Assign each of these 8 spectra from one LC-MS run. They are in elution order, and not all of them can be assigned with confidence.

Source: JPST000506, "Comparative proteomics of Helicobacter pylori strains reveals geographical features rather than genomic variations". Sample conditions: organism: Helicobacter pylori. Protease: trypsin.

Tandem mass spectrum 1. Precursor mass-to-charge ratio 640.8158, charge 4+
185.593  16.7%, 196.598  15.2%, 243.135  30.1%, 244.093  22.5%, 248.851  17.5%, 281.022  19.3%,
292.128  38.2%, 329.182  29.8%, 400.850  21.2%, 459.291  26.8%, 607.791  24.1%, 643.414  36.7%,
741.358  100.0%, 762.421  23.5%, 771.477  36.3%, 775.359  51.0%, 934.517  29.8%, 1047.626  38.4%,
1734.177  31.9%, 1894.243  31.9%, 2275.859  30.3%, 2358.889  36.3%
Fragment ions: -
Best candidate: none found
Precursor neutral mass: 2559.234 Da

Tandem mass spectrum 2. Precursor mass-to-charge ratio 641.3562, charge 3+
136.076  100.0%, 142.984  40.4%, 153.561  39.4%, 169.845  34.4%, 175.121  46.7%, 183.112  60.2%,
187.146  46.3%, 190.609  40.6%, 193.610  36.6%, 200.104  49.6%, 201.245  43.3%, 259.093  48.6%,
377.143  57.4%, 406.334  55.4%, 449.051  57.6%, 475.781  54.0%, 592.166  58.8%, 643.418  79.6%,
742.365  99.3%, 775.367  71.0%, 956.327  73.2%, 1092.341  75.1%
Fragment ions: -
Best candidate: no confident match
Precursor neutral mass: 1921.047 Da

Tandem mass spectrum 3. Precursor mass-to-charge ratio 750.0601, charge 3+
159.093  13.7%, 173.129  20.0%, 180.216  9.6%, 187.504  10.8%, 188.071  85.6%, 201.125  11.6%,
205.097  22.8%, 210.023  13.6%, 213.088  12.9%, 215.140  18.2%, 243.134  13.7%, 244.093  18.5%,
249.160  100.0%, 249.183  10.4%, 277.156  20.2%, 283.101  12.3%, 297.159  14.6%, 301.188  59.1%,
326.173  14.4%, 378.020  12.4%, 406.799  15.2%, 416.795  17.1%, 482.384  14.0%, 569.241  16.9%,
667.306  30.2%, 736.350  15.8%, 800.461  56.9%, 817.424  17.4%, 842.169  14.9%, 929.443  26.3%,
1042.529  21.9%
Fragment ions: -
Best candidate: no reliable match
Precursor neutral mass: 2247.158 Da

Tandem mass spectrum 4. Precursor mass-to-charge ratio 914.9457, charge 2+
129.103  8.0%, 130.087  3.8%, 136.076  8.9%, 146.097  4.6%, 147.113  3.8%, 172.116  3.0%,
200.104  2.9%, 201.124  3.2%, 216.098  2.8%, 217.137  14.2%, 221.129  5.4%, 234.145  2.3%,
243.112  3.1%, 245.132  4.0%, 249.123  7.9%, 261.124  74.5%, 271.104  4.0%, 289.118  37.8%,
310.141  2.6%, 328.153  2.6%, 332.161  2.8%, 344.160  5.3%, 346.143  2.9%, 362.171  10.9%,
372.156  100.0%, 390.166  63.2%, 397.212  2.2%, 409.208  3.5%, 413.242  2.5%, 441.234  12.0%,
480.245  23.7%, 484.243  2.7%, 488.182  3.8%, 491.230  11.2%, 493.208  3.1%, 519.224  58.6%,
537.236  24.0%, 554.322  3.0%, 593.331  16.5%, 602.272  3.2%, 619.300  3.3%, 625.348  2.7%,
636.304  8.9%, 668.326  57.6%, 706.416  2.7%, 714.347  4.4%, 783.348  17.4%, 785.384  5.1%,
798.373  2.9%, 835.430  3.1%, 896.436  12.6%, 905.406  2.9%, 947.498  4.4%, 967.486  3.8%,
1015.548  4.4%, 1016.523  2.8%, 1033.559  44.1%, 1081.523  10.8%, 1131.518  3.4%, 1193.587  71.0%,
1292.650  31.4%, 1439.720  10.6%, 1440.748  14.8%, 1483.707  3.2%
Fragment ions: -
Best candidate: not identified
Precursor neutral mass: 1827.877 Da

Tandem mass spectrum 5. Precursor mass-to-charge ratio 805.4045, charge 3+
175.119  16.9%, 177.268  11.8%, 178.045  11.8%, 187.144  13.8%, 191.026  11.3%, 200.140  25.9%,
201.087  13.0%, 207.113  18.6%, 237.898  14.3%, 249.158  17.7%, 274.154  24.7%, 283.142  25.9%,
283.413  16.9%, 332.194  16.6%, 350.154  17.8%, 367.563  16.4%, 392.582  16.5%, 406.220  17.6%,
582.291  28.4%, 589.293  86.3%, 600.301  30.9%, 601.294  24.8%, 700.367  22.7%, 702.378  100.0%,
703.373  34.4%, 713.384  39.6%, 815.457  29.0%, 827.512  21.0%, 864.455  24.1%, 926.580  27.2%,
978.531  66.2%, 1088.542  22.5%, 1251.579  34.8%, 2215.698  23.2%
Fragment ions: -
Best candidate: unassigned
Precursor neutral mass: 2413.192 Da

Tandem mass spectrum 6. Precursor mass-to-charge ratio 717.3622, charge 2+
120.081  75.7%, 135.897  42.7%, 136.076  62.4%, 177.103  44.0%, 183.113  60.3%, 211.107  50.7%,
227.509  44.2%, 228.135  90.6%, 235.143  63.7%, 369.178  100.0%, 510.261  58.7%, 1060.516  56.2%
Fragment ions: -
Best candidate: none found
Precursor neutral mass: 1432.710 Da

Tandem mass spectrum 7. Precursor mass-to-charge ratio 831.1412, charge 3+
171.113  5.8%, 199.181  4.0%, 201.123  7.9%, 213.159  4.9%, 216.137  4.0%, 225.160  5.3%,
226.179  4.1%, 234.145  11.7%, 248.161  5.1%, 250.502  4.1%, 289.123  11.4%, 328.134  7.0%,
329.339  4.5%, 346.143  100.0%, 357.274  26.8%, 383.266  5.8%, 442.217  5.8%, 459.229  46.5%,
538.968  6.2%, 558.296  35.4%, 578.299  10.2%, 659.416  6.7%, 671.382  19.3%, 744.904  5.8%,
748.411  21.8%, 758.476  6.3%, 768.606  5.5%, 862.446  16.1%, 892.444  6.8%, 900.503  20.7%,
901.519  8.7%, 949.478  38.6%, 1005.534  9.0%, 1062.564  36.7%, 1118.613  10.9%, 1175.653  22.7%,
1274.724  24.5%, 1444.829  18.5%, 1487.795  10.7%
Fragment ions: -
Best candidate: unidentified
Precursor neutral mass: 2490.402 Da

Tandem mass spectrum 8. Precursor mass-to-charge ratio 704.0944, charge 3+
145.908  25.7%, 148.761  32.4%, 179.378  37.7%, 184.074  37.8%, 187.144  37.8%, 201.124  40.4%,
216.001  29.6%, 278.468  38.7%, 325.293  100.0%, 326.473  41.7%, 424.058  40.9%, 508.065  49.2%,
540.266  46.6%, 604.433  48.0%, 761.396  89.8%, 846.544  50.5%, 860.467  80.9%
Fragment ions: {"y8": 761.396, "y9 +V": 860.467, "b2 +SL": 201.124}
Best candidate: SLVIQIISVLAIVGGC[Carbamidomethyl]ALGVK
Conf.: 0.60
Precursor neutral mass: 2109.261 Da